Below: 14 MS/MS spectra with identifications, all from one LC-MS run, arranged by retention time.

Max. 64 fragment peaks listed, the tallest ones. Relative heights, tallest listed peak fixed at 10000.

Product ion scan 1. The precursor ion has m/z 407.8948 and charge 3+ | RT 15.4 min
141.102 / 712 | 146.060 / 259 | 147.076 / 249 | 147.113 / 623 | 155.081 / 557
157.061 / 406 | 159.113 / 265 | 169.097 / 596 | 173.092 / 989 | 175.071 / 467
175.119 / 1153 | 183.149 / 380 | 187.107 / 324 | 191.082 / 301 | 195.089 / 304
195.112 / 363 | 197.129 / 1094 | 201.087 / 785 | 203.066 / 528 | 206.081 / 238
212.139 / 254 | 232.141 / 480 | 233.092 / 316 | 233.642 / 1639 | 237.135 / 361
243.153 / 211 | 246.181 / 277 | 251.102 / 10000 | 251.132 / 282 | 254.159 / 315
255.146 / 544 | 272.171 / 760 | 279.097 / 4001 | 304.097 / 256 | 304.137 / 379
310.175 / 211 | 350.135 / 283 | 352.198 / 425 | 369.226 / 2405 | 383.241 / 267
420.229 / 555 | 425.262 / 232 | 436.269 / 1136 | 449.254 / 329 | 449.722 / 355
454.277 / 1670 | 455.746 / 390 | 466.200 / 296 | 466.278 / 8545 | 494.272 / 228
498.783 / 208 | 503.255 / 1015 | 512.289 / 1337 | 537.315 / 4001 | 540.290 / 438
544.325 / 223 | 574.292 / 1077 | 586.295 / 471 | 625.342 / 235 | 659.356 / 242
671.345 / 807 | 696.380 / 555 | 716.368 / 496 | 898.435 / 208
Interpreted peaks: y_1 +R (175.119), y_2 +P (272.171), y_5 +GSS (503.255), y_6 +A (574.292), y_7 +P (671.345), b_2 +RP (254.159), b_4 +LS (454.277), y_2-NH3 (255.146), b_2-NH3 (237.135), b_4-H2O (436.269)
Best candidate: RPLSPPAGSSPR
Probability: 90%
Also possible: none in contention
Elemental formula: C52H88N18O16; Error: +0.0 ppm; Explained intensity: 15%
Likely interfering peptide: DYAPPPR (2+), giving b_2 (279.097), b_3 (350.135), y_3 (369.226), y_4 (466.278), y_5 (537.315)

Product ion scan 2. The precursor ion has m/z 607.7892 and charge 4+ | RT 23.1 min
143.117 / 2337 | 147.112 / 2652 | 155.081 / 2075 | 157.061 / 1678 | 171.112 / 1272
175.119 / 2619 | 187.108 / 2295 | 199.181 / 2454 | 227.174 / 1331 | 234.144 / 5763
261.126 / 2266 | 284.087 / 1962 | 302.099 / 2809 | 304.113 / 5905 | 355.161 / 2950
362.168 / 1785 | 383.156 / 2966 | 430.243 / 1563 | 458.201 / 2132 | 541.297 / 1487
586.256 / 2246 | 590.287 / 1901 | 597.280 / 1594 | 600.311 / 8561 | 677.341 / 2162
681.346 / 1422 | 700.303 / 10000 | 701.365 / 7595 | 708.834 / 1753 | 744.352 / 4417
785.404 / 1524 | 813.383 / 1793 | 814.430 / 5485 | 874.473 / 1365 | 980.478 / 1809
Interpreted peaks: y_1 +R (175.119), y_11++ (708.834), y_12++ +A (744.352), b_4 (458.201), b_5 +Q (586.256), b_6 +N (700.303), b_7 +L (813.383)
Best candidate: DRDAQNLQAQEAEREFHNTR
Probability: 90%
Also possible: none in contention
Elemental formula: C98H154N36O37; Error: +0.1 ppm; Explained intensity: 24%

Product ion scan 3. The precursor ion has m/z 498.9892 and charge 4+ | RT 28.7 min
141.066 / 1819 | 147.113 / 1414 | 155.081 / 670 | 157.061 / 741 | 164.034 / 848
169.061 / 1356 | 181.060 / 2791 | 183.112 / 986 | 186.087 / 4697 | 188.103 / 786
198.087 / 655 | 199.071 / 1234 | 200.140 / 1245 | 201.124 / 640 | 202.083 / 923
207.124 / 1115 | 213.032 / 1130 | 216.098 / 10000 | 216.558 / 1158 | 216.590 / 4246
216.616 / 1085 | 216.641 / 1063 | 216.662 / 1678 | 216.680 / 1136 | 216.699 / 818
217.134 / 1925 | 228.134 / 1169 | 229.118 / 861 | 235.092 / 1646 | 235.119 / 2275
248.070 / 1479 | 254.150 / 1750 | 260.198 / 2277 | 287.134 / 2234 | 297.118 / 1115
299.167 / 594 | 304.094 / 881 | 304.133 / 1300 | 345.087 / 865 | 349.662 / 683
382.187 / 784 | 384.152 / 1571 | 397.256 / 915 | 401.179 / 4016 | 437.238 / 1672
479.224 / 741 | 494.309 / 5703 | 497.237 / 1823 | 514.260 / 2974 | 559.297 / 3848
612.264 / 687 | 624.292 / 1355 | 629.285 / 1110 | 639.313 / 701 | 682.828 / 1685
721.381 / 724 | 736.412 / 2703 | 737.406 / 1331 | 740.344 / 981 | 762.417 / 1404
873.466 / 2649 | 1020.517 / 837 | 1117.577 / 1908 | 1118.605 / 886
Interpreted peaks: y_1 +K (147.113), y_2 +L (260.198), y_3 +H (397.256), y_4 +P (494.309), y_6 +NQ (736.412), y_7 +H (873.466), y_7++ (437.238), y_9 +PF (1117.577), y_9++ (559.297), y_10++ +C[Carbamidomethyl] (639.313), y_11++ +S (682.828), y_12++ +D (740.344), b_2 +SQ (216.098), b_3 +A (287.134), b_4 +N (401.179), b_5 +L (514.260), b_6 +D (629.285), b_2-H2O (198.087), b_2-NH3 (199.071), b_4-NH3 (384.152), b_5-NH3 (497.237), b_6-NH3 (612.264), a_2 (188.103), internal AN (186.087), internal NL-CO (200.140), internal LD-CO (201.124), internal PH-CO (207.124), internal NL (228.134), internal LD (229.118), internal PH (235.119), internal SC[Carbamidomethyl] (248.070), internal PFH (382.187), internal PFHNQ (624.292)
Best candidate: SQANLDSC[Carbamidomethyl]PFHNQPHLK
Probability: 99%
Also possible: none in contention
Elemental formula: C85H129N27O27S; Error: +0.3 ppm; Explained intensity: 64%

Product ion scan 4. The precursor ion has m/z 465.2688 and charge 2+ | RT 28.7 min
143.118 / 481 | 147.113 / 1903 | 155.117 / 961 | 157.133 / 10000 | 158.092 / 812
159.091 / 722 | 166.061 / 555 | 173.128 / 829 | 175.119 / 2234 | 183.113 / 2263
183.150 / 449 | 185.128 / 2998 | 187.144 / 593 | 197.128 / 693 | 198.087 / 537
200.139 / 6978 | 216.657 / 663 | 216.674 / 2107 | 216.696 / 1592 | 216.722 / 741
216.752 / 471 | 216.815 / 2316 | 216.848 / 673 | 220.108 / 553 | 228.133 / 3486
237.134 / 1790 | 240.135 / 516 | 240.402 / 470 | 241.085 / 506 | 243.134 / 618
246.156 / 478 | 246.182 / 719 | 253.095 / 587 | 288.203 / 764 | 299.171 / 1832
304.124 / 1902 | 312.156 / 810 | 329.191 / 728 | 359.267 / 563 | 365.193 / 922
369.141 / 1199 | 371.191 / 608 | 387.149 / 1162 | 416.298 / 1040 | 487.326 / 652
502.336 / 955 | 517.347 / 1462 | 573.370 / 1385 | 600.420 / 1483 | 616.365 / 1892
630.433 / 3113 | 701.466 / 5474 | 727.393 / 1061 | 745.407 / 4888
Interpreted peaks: y_1 +K (147.113), y_2 +V (246.182), y_3 +L (359.267), y_4 +Q (487.326), y_5 +E (616.365), y_6 +E (745.407), b_2 +AL (185.128), y_6-H2O (727.393), a_2 (157.133), internal EEQ-H2O (369.141), internal EQL (371.191), internal EEQ (387.149)
Best candidate: ALEEQLVK
Probability: 99%
Also possible: none in contention
Elemental formula: C41H72N10O14; Error: +0.1 ppm; Explained intensity: 32%
Likely interfering peptide: NLAITLRK (2+), giving b_2 (228.133), b_3 (299.171), y_3 (416.298), y_4 (517.347), y_6 (701.466)

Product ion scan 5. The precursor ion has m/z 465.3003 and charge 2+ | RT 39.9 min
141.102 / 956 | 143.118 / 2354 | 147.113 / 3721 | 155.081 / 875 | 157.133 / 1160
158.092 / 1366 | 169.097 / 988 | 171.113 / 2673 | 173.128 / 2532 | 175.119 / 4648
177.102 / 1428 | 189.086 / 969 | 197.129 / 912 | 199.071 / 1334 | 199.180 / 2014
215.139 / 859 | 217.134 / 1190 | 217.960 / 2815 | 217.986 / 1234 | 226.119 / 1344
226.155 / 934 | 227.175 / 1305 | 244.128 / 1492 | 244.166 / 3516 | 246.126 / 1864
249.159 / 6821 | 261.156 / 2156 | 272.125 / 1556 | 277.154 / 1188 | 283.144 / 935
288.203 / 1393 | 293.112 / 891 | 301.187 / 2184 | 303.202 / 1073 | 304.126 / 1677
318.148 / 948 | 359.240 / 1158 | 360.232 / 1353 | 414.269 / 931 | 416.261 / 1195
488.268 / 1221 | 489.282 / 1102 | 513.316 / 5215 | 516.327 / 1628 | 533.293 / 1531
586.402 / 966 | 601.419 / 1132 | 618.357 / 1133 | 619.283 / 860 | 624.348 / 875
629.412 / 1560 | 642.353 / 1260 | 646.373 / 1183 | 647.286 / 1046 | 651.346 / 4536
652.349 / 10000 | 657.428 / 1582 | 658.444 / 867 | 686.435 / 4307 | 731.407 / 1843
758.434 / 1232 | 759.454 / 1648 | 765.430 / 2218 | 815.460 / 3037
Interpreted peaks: y_1 +K (147.113), y_2 +P (244.166), y_3 +G (301.187), y_4 +L (414.269), b_4 (516.327), b_5 +L (629.412), b_6 +G (686.435), y_2-H2O (226.155), a_5 (601.419), a_6 (658.444)
Best candidate: RIFVLGPK
Probability: 90%
Also possible: none in contention
Elemental formula: C45H76N12O9; Error: +0.2 ppm; Explained intensity: 17%

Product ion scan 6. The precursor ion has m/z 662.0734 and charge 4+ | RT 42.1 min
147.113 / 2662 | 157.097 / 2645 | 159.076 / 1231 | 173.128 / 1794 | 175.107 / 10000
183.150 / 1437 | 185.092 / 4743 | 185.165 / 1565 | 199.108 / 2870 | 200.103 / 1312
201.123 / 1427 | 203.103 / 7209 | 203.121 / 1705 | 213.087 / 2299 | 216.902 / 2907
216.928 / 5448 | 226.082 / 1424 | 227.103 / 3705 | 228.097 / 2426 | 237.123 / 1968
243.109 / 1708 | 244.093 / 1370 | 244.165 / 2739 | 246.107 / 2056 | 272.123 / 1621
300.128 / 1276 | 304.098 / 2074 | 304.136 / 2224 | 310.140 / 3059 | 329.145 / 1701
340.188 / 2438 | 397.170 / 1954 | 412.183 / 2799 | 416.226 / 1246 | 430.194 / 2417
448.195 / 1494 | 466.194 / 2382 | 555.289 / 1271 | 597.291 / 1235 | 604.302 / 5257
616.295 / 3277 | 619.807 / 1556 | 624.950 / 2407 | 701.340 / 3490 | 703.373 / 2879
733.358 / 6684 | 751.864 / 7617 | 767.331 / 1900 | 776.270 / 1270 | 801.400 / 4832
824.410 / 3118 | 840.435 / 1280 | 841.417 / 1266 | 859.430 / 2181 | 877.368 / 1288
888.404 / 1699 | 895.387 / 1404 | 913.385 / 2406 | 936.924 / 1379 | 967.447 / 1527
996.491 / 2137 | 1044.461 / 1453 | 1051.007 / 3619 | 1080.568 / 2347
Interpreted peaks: y_1 +K (147.113), y_5 (616.295), y_7 +SR (859.430), y_8 +H (996.491), y_9++ +L (555.289), y_10++ +E (619.807), y_11++ +Y (701.340), y_12++ +T (751.864), y_13++ +V (801.400), y_18++ (1051.007), y_19+++ +P (733.358), b_2 +TT (203.103), y_7-H2O (841.417), b_2-H2O (185.092), b_3-H2O (272.123), b_4-H2O (329.145), b_5-H2O (430.194), b_10-H2O (913.385), a_2 (175.107), internal GT (159.076), internal SL-CO (173.128), internal TP (199.108), internal SL (201.123), internal PD (213.087), internal PE (227.103), internal TSG-H2O (228.097), internal QD (244.093), internal TSG (246.107), internal PPD (310.140), internal PPDS (397.170), internal PPDSSL (597.291)
Best candidate: TTSGTPPDSSLVTYELHSRPEQDK
Probability: 99%
Also possible: none in contention
Elemental formula: C112H177N31O43; Error: +1.1 ppm; Explained intensity: 58%
Likely interfering peptide: IPEIDSSDMSAHVTSPSGR (3+), giving b_3 (340.188), y_4 (416.226), y_6 (604.302), y_7 (703.373), y_8 (840.435)

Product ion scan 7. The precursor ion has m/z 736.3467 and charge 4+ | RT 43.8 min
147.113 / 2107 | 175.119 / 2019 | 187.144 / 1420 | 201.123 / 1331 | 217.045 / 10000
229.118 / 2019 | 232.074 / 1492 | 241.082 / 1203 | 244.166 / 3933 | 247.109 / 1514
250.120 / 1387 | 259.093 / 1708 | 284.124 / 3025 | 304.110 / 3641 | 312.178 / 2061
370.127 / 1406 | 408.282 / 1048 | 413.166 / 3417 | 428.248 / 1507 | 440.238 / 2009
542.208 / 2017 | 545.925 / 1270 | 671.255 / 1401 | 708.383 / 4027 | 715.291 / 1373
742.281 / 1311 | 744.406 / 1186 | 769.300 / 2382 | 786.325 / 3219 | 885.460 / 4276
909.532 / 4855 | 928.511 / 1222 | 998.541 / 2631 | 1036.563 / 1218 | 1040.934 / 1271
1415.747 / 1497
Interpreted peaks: y_1 +K (147.113), y_2 +P (244.166), y_4 +PS (428.248), y_9 (909.532), y_13+++ (440.238), y_14 +P (1415.747), y_14++ (708.383), b_2 +VE (229.118), b_6 (715.291), b_7 +A (786.325), b_7-NH3 (769.300), a_2 (201.123), internal PGE (284.124), internal PGEE (413.166), internal PGEEE (542.208), internal PGEEEE (671.255)
Best candidate: VEEDNQAPGEEEEAPSNAHPLASLPSPK
Probability: 90%
Also possible: none in contention
Elemental formula: C124H192N34O49; Error: -0.0 ppm; Explained intensity: 48%

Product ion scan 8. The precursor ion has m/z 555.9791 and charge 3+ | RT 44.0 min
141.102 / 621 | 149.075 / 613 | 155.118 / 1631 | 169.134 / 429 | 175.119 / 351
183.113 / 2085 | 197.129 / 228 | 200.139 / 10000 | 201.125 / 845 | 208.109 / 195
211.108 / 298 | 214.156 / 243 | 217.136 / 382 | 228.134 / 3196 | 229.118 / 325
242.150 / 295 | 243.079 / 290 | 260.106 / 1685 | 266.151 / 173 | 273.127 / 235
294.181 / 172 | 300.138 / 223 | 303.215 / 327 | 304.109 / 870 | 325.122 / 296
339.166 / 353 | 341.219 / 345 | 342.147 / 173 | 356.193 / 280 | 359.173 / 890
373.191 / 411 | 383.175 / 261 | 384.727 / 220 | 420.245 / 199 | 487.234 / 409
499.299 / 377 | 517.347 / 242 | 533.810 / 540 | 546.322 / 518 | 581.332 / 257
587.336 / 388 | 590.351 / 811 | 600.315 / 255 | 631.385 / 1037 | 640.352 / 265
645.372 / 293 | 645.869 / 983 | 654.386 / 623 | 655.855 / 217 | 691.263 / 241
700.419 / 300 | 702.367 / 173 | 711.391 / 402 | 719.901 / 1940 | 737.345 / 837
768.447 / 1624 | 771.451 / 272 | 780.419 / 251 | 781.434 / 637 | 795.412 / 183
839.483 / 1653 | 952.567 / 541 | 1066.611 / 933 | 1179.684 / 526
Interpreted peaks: y_2 +RK (303.215), y_4 +TL (517.347), y_5 +N (631.385), y_6 +H (768.447), y_6++ (384.727), y_7 +A (839.483), y_7++ (420.245), y_8 +L (952.567), y_9 +N (1066.611), y_9++ (533.810), y_10 +L (1179.684), y_10++ (590.351), y_11++ +Q (654.386), y_12++ +M (719.901), b_2 +NL (228.134), b_3 +M (359.173), b_4 +Q (487.234), b_5 +L (600.315), y_11-H2O++ (645.372), y_11-NH3++ (645.869), y_12-NH3++ (711.391), b_2-NH3 (211.108), b_3-NH3 (342.147), a_2 (200.139), internal QL-CO (214.156), internal QL (242.150), internal MQ (260.106), internal LNL (341.219), internal QLN (356.193), internal LMQ (373.191)
Best candidate: NLMQLNLAHNTLRK
Probability: 99%
Also possible: none in contention
Elemental formula: C71H124N24O20S; Error: +0.6 ppm; Explained intensity: 67%

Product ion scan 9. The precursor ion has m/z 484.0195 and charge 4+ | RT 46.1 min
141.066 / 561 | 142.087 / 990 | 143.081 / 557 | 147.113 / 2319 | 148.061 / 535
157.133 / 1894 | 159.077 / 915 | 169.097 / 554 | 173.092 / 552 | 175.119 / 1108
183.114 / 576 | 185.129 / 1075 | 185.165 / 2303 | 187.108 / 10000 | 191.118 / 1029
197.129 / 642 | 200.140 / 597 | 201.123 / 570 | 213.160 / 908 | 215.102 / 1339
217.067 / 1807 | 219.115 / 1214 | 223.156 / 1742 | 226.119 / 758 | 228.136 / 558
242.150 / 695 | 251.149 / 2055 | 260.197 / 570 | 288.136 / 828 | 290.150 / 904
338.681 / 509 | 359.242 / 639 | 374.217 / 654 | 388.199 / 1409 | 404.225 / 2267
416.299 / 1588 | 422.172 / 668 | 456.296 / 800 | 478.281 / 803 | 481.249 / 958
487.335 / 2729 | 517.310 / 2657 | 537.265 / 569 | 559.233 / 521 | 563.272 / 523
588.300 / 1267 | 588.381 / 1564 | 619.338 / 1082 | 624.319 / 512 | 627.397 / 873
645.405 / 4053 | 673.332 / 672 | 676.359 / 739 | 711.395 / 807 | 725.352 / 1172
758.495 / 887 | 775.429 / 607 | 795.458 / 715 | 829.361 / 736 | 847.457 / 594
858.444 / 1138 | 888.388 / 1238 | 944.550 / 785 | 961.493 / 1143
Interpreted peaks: y_1 +K (147.113), y_3 +IR (416.299), y_4 +A (487.335), y_5 +T (588.381), y_6 +G (645.405), y_7 +L (758.495), y_9 +GE (944.550), b_2 +DV (215.102), b_11++ (588.300), y_3-NH3++ (200.140), y_6-H2O (627.397), a_2 (187.108)
Best candidate: DVGPHRDLVGELGTAIRK
Probability: 90%
Also possible: none in contention
Elemental formula: C83H141N27O26; Error: -2.7 ppm; Explained intensity: 36%

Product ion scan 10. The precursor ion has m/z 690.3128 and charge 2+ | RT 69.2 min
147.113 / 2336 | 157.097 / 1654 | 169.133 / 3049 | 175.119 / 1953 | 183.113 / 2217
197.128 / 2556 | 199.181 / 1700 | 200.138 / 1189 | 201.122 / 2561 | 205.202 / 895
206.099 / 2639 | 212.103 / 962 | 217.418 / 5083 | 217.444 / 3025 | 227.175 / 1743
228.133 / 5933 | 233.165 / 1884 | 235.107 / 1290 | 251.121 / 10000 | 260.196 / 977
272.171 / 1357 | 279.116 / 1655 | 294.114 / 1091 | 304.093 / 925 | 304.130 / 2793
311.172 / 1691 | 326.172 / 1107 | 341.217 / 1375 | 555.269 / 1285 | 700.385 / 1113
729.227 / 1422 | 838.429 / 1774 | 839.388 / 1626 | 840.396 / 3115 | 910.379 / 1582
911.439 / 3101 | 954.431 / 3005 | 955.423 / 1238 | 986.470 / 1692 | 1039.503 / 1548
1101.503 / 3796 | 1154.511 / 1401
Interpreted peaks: y_1 +K (147.113), y_2 +I (260.196), y_8 (986.470), y_9 +D (1101.503), b_2 +MF (279.116), y_7-H2O (911.439), a_2 (251.121)
Best candidate: MFDGDYDYLIK
Probability: 90%
Also possible: none in contention
Elemental formula: C64H90N12O20S; Error: -0.3 ppm; Explained intensity: 25%

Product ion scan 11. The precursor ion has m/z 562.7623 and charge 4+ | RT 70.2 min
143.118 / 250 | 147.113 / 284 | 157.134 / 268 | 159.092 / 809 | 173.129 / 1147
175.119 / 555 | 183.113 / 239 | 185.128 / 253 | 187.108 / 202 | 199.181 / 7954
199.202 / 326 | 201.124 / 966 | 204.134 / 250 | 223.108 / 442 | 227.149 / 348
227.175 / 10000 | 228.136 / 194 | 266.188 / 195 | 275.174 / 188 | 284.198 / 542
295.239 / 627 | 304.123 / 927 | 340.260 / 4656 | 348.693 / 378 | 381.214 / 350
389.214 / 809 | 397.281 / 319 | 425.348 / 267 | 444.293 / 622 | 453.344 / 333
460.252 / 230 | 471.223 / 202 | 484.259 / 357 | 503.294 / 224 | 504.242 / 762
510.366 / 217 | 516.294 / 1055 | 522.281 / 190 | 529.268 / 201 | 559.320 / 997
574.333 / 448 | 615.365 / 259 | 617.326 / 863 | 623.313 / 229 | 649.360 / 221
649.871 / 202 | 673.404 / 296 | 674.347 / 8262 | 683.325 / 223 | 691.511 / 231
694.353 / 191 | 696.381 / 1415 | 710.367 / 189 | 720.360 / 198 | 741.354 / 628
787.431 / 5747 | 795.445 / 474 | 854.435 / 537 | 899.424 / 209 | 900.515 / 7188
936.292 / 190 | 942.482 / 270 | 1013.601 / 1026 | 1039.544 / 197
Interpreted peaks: y_1 +R (175.119), y_4 +VLG (444.293), y_5 +D (559.320), y_6 +H (696.381), y_6++ (348.693), y_7 +V (795.445), b_2 +VT (201.124), b_2-H2O (183.113), a_2 (173.129), immonium W (159.092)
Best candidate: VTSYC[Carbamidomethyl]HETMTGWVHDVLGR
Probability: 90%
Also possible: none in contention
Elemental formula: C97H146N28O30S2; Error: -0.0 ppm; Explained intensity: 11%

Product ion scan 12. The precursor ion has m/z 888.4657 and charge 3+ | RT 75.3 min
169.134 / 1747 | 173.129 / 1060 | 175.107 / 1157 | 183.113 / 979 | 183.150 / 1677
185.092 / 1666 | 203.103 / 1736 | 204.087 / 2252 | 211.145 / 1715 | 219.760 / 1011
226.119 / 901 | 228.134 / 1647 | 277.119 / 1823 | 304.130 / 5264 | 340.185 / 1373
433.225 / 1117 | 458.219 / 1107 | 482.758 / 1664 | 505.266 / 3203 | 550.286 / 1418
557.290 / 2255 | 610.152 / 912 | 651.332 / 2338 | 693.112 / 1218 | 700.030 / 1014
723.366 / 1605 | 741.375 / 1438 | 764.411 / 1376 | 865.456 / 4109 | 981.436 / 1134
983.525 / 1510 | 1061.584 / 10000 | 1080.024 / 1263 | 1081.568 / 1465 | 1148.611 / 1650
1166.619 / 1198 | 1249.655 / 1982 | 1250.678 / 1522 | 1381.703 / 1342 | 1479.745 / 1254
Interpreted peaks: y_5 (550.286), y_6 +T (651.332), y_7 +L (764.411), y_8 +T (865.456), y_10 +PV (1061.584), y_11 +S (1148.611), y_12 +T (1249.655), y_14 +VM (1479.745), b_2 +TT (203.103), b_5 +PSA (458.219), b_2-H2O (185.092), b_8-H2O (741.375), b_12-H2O (1166.619), a_2 (175.107), internal LP-CO (183.150), internal LP (211.145), internal PQ (226.119), internal PSATSL (557.290)
Best candidate: TTPSATSLPQTVVMTSPVTLTSQTSK
Probability: 90%
Also possible: none in contention
Elemental formula: C113H195N29O42S; Error: +0.7 ppm; Explained intensity: 52%

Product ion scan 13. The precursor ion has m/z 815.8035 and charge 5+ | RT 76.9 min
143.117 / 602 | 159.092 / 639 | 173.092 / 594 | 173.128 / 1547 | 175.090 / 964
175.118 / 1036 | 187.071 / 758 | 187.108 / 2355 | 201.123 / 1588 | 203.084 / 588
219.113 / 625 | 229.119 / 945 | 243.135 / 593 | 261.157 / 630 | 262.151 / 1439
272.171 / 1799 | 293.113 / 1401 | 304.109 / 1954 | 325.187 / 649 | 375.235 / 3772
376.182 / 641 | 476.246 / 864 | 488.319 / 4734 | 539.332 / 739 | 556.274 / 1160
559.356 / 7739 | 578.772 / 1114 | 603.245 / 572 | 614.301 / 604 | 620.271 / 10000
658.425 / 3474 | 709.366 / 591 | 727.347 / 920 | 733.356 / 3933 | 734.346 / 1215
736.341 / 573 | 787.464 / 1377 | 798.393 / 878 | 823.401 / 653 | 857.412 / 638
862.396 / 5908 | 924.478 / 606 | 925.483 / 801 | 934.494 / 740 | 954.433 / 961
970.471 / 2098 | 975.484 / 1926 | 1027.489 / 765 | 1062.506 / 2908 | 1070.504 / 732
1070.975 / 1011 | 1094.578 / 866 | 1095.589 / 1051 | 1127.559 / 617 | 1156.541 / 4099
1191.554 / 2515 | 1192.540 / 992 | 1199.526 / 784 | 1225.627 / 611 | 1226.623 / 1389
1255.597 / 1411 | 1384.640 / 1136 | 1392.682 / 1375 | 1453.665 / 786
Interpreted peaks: y_1 +R (175.118), y_2 +S (262.151), y_3 +I (375.235), y_4 +L (488.319), y_5 +A (559.356), y_6 +V (658.425), y_7 +E (787.464), b_17++ (954.433), b_19-NH3++ (1070.975), a_2 (187.108)
Best candidate: DVPGDRTSIDLTHEENQYSIGNLKPDTEYEVALISR
Probability: 90%
Also possible: none in contention
Elemental formula: C175H276N48O64; Error: -0.2 ppm; Explained intensity: 27%

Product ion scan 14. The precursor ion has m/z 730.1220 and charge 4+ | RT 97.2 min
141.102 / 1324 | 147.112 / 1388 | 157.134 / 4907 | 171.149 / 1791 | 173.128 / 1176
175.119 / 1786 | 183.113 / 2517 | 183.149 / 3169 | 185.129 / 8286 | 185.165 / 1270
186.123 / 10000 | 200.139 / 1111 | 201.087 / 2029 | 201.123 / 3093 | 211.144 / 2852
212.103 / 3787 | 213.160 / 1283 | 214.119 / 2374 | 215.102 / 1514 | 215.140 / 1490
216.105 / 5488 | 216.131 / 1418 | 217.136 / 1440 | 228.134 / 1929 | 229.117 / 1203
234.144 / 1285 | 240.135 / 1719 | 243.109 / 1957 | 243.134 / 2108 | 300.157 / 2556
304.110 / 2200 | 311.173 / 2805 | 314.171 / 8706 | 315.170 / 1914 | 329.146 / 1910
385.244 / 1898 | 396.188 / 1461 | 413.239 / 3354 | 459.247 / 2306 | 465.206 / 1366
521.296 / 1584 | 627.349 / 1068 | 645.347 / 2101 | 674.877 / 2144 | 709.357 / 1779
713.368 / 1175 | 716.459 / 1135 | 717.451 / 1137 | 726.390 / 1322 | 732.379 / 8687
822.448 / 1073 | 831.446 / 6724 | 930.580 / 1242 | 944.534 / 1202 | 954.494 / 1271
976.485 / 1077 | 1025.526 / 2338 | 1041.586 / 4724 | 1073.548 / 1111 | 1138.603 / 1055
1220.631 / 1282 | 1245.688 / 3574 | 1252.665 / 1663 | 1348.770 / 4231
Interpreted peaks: y_1 +R (175.119), y_3 +FH (459.247), y_5 +SV (645.347), y_6 +S (732.379), y_7 +V (831.446), y_8 +L (944.534), y_9 +P (1041.586), y_9++ (521.296), b_2 +LA (185.129), b_3 +E (314.171), b_4 +V (413.239), y_10-NH3 (1138.603), a_2 (157.134), a_4 (385.244), internal AEV (300.157)
Best candidate: LAEVLEAVMPHMDQTPNPLVSSVFHR
Probability: 90%
Also possible: none in contention
Elemental formula: C129H205N35O38S2; Error: -1.3 ppm; Explained intensity: 37%

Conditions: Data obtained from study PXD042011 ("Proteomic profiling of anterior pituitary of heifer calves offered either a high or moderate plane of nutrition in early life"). Organism of origin: Bos taurus. The study asks how an enhanced plane of nutrition in early life affects the anterior pituitary proteome of heifer calves. Calves were fed a high or moderate plane of nutrition from 3 to 21 weeks of age. Anterior pituitary tissue was then harvested for label-free proteomics. Recorded for this sample: material: anterior pituitary; time: 21 weeks of age. The peptides come from proteins digested with trypsin. MS instrument: Q Exactive HF | fragmentation: HCD.